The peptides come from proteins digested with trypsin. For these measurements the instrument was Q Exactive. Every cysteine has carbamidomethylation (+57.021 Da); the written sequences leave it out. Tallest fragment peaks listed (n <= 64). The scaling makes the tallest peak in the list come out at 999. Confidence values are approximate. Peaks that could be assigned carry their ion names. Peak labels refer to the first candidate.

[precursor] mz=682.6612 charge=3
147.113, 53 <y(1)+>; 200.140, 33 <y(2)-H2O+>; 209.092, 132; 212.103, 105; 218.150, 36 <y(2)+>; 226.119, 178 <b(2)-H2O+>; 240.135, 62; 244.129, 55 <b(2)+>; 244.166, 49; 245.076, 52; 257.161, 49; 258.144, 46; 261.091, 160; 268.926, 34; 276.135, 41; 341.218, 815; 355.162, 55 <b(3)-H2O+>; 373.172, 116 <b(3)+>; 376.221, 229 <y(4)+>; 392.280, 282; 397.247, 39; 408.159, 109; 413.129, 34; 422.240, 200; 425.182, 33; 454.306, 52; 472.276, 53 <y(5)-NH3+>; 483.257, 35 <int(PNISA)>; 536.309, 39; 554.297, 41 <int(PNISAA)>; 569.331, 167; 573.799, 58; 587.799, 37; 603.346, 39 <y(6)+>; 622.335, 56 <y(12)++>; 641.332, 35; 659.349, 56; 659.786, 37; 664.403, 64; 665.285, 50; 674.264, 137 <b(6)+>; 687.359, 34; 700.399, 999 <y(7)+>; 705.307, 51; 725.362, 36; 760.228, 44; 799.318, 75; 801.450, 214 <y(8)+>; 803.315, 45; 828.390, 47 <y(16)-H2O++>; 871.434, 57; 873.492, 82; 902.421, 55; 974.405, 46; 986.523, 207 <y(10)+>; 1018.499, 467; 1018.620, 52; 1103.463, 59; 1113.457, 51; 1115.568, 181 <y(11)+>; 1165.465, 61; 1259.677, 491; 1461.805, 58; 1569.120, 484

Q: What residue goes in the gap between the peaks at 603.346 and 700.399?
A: The match is proline (P): gap 97.053, residue mass 97.053.

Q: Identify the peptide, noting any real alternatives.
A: DKEDADEKENATPNISAAK (99%)

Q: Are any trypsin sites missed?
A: Missed cleavage count: 2; located after K2 and K8.

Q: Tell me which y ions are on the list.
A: y1, y2, y4, y6, y7, y8, y10, y11 and y12.

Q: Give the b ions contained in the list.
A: b2, b3 and b6.